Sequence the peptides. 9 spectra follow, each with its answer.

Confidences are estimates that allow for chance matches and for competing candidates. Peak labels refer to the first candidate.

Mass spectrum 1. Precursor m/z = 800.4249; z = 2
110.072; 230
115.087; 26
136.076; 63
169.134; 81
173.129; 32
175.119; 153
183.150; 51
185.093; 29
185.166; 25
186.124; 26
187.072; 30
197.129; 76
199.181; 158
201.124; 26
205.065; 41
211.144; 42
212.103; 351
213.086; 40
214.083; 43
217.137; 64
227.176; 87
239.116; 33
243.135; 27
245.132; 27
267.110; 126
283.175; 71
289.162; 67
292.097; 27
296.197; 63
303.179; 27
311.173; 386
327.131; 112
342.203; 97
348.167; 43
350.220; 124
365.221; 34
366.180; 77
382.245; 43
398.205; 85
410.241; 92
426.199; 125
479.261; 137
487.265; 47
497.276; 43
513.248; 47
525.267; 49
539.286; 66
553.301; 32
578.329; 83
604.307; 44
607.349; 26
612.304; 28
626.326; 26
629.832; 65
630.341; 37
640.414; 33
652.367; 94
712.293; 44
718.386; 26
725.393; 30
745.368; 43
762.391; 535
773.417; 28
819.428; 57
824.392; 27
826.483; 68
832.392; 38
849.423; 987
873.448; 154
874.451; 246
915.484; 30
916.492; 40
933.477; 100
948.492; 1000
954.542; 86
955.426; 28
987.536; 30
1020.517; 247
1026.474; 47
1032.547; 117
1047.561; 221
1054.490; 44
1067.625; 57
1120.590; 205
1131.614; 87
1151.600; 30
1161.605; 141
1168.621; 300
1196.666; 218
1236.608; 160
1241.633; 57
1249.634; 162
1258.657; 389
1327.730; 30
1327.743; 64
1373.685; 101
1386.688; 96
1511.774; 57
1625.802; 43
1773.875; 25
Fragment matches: 175.119 (y(1) +R); 303.179 (y(2) +Q); 762.391 (y(6)); 849.423 (y(7) +S); 948.492 (y(8) +V); 1047.561 (y(9) +V); 1161.605 (y(10) +N); 1258.657 (y(11) +P); 629.832 (y(11)^2+); 1373.685 (y(12) +D); 227.176 (b(2) +LL); 342.203 (b(3) +D); 553.301 (b(5) +PN); 652.367 (b(6) +V); 745.368 (y(6)-NH3); 832.392 (y(7)-NH3); 1241.633 (y(11)-NH3); 199.181 (a(2)); 311.173 (int. PNV); 327.131 (int. DPN); 410.241 (int. PNVV); 426.199 (int. DPNV); 497.276 (int. PNVVS)
Proposed sequence: LLDPNVVSPSFQQR
Posterior probability: 99%
Other contenders: none in contention

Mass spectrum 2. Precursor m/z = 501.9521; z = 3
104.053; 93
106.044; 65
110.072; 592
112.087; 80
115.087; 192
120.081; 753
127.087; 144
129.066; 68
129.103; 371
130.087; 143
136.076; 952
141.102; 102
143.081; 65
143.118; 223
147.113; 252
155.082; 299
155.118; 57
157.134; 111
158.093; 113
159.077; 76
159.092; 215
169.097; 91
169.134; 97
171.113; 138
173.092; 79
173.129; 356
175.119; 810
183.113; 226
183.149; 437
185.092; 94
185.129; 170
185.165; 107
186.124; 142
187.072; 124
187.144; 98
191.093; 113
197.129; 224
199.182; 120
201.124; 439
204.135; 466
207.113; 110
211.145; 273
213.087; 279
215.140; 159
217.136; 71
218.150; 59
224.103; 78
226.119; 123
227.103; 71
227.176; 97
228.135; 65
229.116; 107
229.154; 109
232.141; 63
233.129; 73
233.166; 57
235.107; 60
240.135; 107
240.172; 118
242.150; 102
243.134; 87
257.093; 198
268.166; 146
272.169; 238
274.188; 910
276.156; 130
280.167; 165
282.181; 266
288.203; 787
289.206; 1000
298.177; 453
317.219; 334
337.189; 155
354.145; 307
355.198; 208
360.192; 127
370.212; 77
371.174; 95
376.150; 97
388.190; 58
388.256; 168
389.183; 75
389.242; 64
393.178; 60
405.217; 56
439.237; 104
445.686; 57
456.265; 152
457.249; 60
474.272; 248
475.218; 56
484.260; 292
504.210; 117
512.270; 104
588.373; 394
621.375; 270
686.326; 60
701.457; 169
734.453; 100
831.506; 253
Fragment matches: 147.113 (y(1) +K); 204.135 (y(2) +G); 317.219 (y(3) +I); 388.256 (y(4) +A); 588.373 (y(6) +SL); 701.457 (y(7) +L); 201.124 (b(2) +VT); 512.270 (b(5) +VPD); 129.103 (y(1)-H2O); 130.087 (y(1)-NH3); 186.124 (y(2)-H2O); 183.113 (b(2)-H2O); 282.181 (b(3)-H2O); 173.129 (a(2)); 242.150 (int. AIG); 280.167 (int. TVP-H2O); 298.177 (int. TVP); 376.150 (int. PDY); 405.217 (int. YQL); 475.218 (int. VPDY); 504.210 (int. PDYQ); 136.076 (imm(Y))
Proposed sequence: VTVPDYQLSLAIGK
Posterior probability: 99%
Other contenders: none in contention

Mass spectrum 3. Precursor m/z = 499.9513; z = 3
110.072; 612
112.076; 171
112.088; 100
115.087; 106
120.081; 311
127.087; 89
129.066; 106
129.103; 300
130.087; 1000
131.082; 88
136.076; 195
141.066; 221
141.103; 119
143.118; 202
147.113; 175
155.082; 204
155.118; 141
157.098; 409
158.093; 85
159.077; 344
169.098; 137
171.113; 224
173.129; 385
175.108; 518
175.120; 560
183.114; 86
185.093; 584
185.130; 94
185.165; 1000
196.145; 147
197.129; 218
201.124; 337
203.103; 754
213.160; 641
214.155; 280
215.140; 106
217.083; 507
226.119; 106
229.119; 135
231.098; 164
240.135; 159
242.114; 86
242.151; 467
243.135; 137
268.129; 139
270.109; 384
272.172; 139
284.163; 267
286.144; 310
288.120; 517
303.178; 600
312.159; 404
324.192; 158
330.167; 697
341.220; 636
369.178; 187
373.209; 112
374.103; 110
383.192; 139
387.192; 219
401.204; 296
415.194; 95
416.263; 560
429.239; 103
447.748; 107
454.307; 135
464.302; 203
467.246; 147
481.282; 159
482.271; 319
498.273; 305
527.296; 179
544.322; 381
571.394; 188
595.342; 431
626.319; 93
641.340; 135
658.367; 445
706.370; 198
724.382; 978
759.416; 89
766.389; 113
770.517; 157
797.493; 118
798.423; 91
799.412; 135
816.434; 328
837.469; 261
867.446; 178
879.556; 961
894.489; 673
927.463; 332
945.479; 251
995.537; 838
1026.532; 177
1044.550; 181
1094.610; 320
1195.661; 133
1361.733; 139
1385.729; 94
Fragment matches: 175.120 (y(1) +R); 303.178 (y(2) +Q); 416.263 (y(3) +I); 544.322 (y(4) +Q); 658.367 (y(5) +N); 759.416 (y(6) +T); 816.434 (y(7) +G); 945.479 (y(8) +E); 1044.550 (y(9) +V); 429.239 (y(11)^3+ +QI); 213.160 (b(2) +VL); 341.220 (b(3) +Q); 454.307 (b(4) +I); 158.093 (y(1)-NH3); 527.296 (y(4)-NH3); 641.340 (y(5)-NH3); 798.423 (y(7)-H2O); 799.412 (y(7)-NH3); 927.463 (y(8)-H2O); 1026.532 (y(9)-H2O); 324.192 (b(3)-NH3); 185.165 (a(2)); 270.109 (int. EGT-H2O); 288.120 (int. EGT); 387.192 (int. VEGT); 112.088 (imm(R-NH3))
Proposed sequence: VLQIVEGTNQIQR
Posterior probability: 99%
Other contenders: none in contention

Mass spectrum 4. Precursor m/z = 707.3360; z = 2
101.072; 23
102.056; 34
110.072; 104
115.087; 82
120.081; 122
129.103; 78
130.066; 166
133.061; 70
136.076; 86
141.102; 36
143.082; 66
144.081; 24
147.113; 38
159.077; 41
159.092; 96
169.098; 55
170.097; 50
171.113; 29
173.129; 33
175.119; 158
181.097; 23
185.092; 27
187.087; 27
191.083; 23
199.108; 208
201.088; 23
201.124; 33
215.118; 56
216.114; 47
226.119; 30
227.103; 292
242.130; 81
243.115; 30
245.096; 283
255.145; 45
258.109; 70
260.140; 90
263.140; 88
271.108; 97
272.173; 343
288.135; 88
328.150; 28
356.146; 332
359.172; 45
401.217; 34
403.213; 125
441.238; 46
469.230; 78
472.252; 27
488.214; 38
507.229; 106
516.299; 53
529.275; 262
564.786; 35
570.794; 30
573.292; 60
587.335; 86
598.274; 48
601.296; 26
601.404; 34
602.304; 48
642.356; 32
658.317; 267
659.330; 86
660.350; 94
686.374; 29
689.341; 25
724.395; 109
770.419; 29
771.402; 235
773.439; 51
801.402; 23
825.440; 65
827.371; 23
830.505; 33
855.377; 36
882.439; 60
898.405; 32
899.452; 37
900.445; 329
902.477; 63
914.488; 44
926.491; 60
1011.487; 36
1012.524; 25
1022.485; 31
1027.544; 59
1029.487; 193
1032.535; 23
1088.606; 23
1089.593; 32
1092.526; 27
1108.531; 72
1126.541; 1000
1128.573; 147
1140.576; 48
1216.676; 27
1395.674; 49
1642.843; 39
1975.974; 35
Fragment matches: 175.119 (y(1) +R); 272.173 (y(2) +P); 401.217 (y(3) +E); 472.252 (y(4) +A); 529.275 (y(5) +G); 658.317 (y(6) +E); 771.402 (y(7) +I); 900.445 (y(8) +E); 1029.487 (y(9) +E); 1126.541 (y(10) +P); 288.135 (b(2) +WT); 255.145 (y(2)-NH3); 882.439 (y(8)-H2O); 1108.531 (y(10)-H2O); 260.140 (a(2)); 258.109 (int. EGA); 328.150 (int. TPE); 356.146 (int. PEE); 469.230 (int. PEEI); 598.274 (int. PEEIE); 102.056 (imm(E)); 159.092 (imm(W))
Proposed sequence: WTPEEIEGAEPR
Posterior probability: 99%
Other contenders: none in contention

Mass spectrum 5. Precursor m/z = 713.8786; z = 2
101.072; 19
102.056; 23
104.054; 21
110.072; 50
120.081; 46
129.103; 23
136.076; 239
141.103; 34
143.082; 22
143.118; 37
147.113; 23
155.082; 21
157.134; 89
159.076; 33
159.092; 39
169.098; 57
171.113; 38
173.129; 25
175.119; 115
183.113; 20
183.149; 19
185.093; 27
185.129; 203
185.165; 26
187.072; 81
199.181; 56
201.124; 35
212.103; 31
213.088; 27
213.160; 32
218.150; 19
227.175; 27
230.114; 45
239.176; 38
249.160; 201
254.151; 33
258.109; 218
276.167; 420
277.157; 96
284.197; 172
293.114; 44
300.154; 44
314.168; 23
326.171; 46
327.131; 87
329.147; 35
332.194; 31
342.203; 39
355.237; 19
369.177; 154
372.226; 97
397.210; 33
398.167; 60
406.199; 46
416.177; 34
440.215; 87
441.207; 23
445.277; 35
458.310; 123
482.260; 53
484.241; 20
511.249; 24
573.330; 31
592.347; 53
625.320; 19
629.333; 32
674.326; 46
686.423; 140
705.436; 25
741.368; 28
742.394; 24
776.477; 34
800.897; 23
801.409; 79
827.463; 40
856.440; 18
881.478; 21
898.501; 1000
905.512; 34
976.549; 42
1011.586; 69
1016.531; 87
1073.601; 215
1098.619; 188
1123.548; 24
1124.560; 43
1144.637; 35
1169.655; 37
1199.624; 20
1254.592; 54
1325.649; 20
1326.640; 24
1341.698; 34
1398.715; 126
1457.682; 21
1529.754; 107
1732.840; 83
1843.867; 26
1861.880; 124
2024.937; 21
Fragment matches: 175.119 (y(1) +R); 458.310 (y(4) +ALV); 686.423 (y(6) +LD); 898.501 (y(8) +PD); 1011.586 (y(9) +L); 1098.619 (y(10) +S); 1169.655 (y(11) +A); 187.072 (b(2) +AD); 258.109 (b(3) +A); 329.147 (b(4) +A); 416.177 (b(5) +S); 881.478 (y(8)-NH3); 398.167 (b(5)-H2O); 511.249 (b(6)-H2O); 159.076 (a(2)); 230.114 (a(3)); 284.197 (int. ALV); 300.154 (int. LDA); 326.171 (int. LPD); 625.320 (int. PDLDAL)
Proposed sequence: ADAASLPDLDALVR
Posterior probability: 99%
Other contenders: none in contention

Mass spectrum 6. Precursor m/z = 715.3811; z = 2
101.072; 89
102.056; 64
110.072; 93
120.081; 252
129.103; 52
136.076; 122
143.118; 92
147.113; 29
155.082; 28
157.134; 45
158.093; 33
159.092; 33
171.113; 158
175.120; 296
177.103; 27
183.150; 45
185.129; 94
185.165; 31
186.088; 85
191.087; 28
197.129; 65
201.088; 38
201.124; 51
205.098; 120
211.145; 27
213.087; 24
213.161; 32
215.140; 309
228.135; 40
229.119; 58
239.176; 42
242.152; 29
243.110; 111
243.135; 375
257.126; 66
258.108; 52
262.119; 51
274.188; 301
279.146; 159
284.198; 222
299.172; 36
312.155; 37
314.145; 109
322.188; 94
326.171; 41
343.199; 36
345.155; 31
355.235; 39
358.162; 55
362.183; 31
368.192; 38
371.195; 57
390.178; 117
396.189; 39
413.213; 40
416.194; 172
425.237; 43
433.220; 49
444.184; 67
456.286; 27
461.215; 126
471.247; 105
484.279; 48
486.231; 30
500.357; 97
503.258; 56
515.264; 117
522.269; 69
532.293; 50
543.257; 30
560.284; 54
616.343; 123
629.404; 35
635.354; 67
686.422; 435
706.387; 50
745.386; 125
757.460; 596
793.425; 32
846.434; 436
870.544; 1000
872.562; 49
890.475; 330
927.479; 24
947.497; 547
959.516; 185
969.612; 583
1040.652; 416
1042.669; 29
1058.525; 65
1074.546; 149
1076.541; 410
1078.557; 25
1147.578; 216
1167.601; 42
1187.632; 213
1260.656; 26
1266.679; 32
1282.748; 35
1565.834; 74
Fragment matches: 175.120 (y(1) +R); 274.188 (y(2) +V); 503.258 (y(4) +ND); 616.343 (y(5) +L); 745.386 (y(6) +E); 846.434 (y(7) +T); 959.516 (y(8) +I); 1074.546 (y(9) +D); 1187.632 (y(10) +L); 243.135 (b(2) +LE); 471.247 (b(4) +LD); 158.093 (y(1)-NH3); 486.231 (y(4)-NH3); 215.140 (a(2)); 358.162 (int. ELD); 102.056 (imm(E))
Proposed sequence: LELDITELNDVR
Posterior probability: 99%
Other contenders: none in contention

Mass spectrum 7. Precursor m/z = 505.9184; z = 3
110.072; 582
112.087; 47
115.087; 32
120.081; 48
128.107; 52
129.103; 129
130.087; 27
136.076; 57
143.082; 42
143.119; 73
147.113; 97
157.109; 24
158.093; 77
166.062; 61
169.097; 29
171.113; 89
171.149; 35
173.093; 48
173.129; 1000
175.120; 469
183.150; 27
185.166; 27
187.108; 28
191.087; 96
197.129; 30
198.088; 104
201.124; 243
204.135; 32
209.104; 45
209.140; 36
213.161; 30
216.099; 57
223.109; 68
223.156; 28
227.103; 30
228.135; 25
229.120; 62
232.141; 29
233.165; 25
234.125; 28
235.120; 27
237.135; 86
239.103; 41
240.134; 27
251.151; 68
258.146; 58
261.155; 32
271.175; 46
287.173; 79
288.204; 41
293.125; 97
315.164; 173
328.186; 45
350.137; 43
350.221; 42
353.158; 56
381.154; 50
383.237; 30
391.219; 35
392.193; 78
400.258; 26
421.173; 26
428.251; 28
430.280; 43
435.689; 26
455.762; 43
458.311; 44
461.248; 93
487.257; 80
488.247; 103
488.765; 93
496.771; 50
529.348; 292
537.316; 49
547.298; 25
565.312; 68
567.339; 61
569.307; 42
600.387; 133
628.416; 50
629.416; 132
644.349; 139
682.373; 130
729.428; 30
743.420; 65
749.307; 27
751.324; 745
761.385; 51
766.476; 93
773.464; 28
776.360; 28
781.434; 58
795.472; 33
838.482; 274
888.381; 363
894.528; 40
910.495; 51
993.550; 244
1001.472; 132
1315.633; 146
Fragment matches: 175.120 (y(1) +R); 751.324 (y(6)); 888.381 (y(7) +H); 1001.472 (y(8) +L); 1315.633 (y(12)); 201.124 (b(2) +TV); 258.146 (b(3) +G); 157.109 (y(1)-H2O); 158.093 (y(1)-NH3); 435.689 (y(7)-H2O^2+); 240.134 (b(3)-H2O); 173.129 (a(2)); 143.119 (int. AV-CO); 171.113 (int. AV); 185.166 (int. VL-CO); 198.088 (int. GSA-H2O); 213.161 (int. VL); 216.099 (int. GSA); 223.156 (int. LH-CO); 235.120 (int. HP); 251.151 (int. LH); 350.221 (int. VLH); 110.072 (imm(H)); 112.087 (imm(R-NH3))
Proposed sequence: TVGSAVLHPTC[Carbamidomethyl]SMR
Posterior probability: 90%
Other contenders: none in contention

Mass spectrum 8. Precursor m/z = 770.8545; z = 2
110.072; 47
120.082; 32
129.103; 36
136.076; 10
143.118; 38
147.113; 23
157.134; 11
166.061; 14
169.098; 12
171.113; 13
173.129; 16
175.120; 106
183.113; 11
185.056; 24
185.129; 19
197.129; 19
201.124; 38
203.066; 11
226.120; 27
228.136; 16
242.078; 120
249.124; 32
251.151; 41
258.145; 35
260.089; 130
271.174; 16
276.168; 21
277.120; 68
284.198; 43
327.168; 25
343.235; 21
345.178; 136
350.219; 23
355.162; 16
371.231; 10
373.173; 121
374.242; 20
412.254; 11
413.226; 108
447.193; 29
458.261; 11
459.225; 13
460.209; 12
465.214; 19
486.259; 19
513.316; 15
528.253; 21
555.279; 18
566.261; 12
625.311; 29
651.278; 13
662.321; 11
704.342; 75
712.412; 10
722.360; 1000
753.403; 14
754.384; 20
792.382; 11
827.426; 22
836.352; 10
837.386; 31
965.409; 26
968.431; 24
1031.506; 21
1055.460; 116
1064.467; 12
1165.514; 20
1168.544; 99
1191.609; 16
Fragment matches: 175.120 (y(1) +R); 276.168 (y(2) +T); 413.226 (y(3) +H); 528.253 (y(4) +D); 625.311 (y(5) +P); 722.360 (y(6) +P); 837.386 (y(7) +D); 968.431 (y(8) +M); 1055.460 (y(9) +S); 1168.544 (y(10) +L); 203.066 (b(2) +DS); 260.089 (b(3) +G); 373.173 (b(4) +I); 486.259 (b(5) +L); 185.056 (b(2)-H2O); 242.078 (b(3)-H2O); 355.162 (b(4)-H2O); 555.279 (b(6)-H2O); 345.178 (a(4)); 458.261 (a(5)); 143.118 (int. GI-CO); 171.113 (int. GI); 173.129 (int. LS-CO); 183.113 (int. LS-H2O); 201.124 (int. LS); 258.145 (int. SGI); 284.198 (int. GIL); 371.231 (int. SGIL); 447.193 (int. LSMD); 110.072 (imm(H))
Proposed sequence: DSGILSMDPPDHTR
Posterior probability: 99%
Other contenders: none in contention

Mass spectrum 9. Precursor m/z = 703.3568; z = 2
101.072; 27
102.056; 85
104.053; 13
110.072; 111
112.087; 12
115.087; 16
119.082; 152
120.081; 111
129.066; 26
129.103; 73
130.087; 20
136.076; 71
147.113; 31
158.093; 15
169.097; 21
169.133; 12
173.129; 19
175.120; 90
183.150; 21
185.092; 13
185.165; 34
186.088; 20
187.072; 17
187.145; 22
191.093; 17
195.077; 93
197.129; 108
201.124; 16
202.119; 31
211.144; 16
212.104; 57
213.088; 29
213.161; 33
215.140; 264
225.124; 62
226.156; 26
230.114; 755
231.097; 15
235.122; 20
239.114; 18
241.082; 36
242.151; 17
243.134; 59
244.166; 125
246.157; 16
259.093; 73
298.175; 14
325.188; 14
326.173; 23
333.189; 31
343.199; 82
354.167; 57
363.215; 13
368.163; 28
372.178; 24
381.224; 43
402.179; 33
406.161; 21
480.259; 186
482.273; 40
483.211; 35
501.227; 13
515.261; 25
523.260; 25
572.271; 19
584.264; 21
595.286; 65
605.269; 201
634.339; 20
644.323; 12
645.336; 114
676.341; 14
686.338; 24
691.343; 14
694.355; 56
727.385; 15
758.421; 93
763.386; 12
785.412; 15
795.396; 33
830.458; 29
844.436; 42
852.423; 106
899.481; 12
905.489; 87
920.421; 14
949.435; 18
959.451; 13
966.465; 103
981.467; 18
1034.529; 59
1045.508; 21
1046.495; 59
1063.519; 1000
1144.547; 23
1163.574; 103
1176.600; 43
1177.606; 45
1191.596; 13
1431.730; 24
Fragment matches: 175.120 (y(1) +R); 333.189 (y(3) +GT); 480.259 (y(4) +F); 595.286 (y(5) +D); 694.355 (y(6) +V); 795.396 (y(7) +T); 852.423 (y(8) +G); 966.465 (y(9) +N); 1063.519 (y(10) +P); 1176.600 (y(11) +L); 230.114 (b(2) +TQ); 343.199 (b(3) +L); 158.093 (y(1)-NH3); 676.341 (y(6)-H2O); 949.435 (y(9)-NH3); 1045.508 (y(10)-H2O); 1046.495 (y(10)-NH3); 523.260 (y(10)-H2O^2+); 644.323 (y(12)-NH3^2+); 212.104 (b(2)-H2O); 213.088 (b(2)-NH3); 325.188 (b(3)-H2O); 326.173 (b(3)-NH3); 202.119 (a(2)); 173.129 (int. TV-CO); 183.150 (int. LP-CO); 201.124 (int. TV); 211.144 (int. LP); 242.151 (int. QL); 101.072 (imm(Q)); 112.087 (imm(R-NH3)); 120.081 (imm(F)); 1177.606 (y(11) iso1)
Proposed sequence: TQLPNGTVDFGTR
Posterior probability: 99%
Other contenders: none in contention

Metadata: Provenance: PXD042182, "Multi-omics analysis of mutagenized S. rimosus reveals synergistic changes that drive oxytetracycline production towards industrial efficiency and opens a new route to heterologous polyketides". The sample originates from Streptomyces rimosus subsp. rimosus. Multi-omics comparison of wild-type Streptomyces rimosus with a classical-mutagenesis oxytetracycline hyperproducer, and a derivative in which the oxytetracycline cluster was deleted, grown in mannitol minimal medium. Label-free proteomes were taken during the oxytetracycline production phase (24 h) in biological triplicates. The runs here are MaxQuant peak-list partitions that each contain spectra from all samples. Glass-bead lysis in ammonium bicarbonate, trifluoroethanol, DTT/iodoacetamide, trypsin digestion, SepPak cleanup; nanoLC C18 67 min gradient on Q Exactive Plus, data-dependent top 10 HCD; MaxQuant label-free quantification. The proteins underwent trypsin digestion. Note that fragments of known charge are reported as if singly charged.